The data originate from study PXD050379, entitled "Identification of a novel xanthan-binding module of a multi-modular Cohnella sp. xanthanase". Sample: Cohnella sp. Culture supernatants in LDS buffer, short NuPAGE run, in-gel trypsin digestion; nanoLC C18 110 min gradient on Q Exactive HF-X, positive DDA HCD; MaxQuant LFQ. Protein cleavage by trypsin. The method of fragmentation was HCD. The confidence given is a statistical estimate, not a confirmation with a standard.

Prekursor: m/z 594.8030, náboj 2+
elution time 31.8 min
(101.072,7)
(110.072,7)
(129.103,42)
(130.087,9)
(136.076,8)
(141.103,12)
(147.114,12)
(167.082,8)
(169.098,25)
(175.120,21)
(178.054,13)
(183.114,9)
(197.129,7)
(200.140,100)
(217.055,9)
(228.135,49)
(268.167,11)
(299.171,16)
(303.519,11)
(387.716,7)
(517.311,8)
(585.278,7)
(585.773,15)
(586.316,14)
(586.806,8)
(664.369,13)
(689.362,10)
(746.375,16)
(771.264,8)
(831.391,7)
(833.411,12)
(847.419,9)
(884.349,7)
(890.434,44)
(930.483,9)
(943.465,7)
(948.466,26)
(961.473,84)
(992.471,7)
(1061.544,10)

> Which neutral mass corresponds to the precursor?
1187.591 Da [(m/z − 1.00728) × 2].

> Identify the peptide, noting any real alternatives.
  NIAGSGGDLTQR: 0.99

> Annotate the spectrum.
immonium Q at 101.072, y1+ at 175.120, a2+ at 200.140, b2+ at 228.135, b3+ at 299.171, y4+ at 517.311, y6+ at 689.362, y7+ at 746.375, y8+ at 833.411, y9+ at 890.434, y10-H2O+ at 943.465, y10+ at 961.473

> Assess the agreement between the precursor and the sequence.
A theoretical m/z of 594.8020 puts the error at +1.7 ppm.

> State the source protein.
Methyl-accepting chemotaxis protein (KB449_04490, A0ABT6TBR0, Cohnella hashimotonis), residues 81 to 92.

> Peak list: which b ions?
b2 and b3.